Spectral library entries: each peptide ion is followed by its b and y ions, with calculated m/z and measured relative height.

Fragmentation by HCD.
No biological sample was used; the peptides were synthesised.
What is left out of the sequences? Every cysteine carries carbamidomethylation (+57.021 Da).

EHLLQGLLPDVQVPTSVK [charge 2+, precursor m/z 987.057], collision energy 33
147.113	112	y1
246.181	52	y2
267.109	711	b2
333.213	80	y3
380.193	999	b3
434.261	50	y4
493.277	142	b4
531.314	837	y5
621.336	97	b5
630.382	156	y6
678.357	141	b6
758.441	98	y7
791.441	337	b7
857.509	210	y8
904.525	333	b8
1069.589	661	y10
1182.673	218	y11
1352.778	218	y13
1480.837	72	y14
1593.921	131	y15

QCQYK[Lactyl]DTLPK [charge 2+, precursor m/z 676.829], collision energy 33
147.113	178	y1
244.166	999	y2
357.250	81	y3
458.297	132	y4
468.755	18	y7^2
573.324	180	y5
773.440	230	y6
936.504	208	y7
1064.562	97	y8

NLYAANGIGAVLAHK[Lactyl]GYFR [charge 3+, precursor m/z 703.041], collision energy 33
175.119	379	y1
228.134	554	b2
243.129	82	y3^2
322.187	61	y2
391.198	454	b3
440.227	60	y6^2
542.272	264	y4
645.851	337	y11^2
683.367	199	b14^2
702.393	266	y12^2
730.904	154	y13^2
742.388	273	y5
787.926	259	y14^2
823.444	308	y15^2
858.963	237	y16^2
879.447	464	y6
940.494	263	y17^2
950.484	586	y7
1063.568	636	y8
1162.637	383	y9
1233.674	152	y10
1290.695	999	y11
1403.779	108	y12
1460.801	109	y13

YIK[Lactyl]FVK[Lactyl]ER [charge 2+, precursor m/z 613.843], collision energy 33
175.119	119	y1
277.155	56	b2
302.177	5	y4^2
304.162	50	y2
375.711	3	y5^2
475.769	71	y6^2
477.271	111	b3
504.278	167	y3
532.311	18	y7^2
603.346	314	y4
624.339	9	b4
723.408	9	b5
750.414	777	y5
950.531	999	y6
1063.615	76	y7

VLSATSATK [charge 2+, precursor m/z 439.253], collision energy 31
147.113	60	y1
213.160	271	b2
248.160	83	y2
300.192	21	b3
319.198	41	y3
333.177	6	y7^2
389.719	12	y8^2
406.230	53	y4
507.277	94	y5
578.314	102	y6
665.346	999	y7
731.393	1	b8
778.430	174	y8

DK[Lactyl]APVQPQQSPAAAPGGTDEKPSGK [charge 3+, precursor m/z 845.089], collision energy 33
147.113	122	y1
204.134	50	y2
291.166	49	y3
316.150	837	b2
387.187	699	b3
388.219	350	y4
488.241	37	y10^2
516.314	81	y5
536.767	402	y11^2
572.286	71	y12^2
583.309	81	b5
645.357	163	y6
691.849	42	y15^2
711.367	90	b6
760.384	40	y7
799.394	29	y17^2
861.431	29	y8
911.950	208	y19^2
918.453	48	y9
975.474	159	y10
1072.527	999	y11
1073.524	536	b21^2
1074.040	206	y22^2
1109.559	60	y23^2
1143.564	173	y12
1214.601	87	y13
1285.638	42	y14
1382.691	324	y15
1469.723	107	y16
1822.893	76	y19

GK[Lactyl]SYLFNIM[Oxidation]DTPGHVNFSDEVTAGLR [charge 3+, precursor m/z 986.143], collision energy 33
175.119	336	y1
258.145	999	b2
288.203	68	y2
345.177	644	b3
345.224	131	y3
416.262	91	y4
517.309	226	y5
616.378	136	y6
621.324	50	b5
722.863	142	y13^2
745.420	441	y7
751.373	68	y14^2
799.900	683	y15^2
850.424	353	y16^2
860.447	121	y8
907.937	36	y17^2
947.479	444	y9
981.455	182	y18^2
1037.997	71	y19^2
1094.548	376	y10
1095.018	158	y20^2
1142.555	44	b9
1168.552	171	y21^2
1208.591	948	y11
1220.560	61	b21^2
1225.094	83	y22^2
1307.659	573	y12
1350.142	98	y24^2
1444.718	98	y13
1501.739	145	y14
1598.792	730	y15
1699.840	117	y16
1814.867	98	y17

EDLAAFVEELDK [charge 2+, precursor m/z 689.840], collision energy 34
147.113	150	y1
245.077	999	b2
262.140	227	y2
358.161	483	b3
375.224	263	y3
429.198	107	b4
440.227	23	y7^2
500.235	57	b5
504.266	333	y4
633.309	430	y5
647.304	75	b6
732.377	568	y6
875.415	21	b8
879.446	911	y7
950.483	957	y8
1021.520	667	y9
1134.604	135	y10
1249.631	26	y11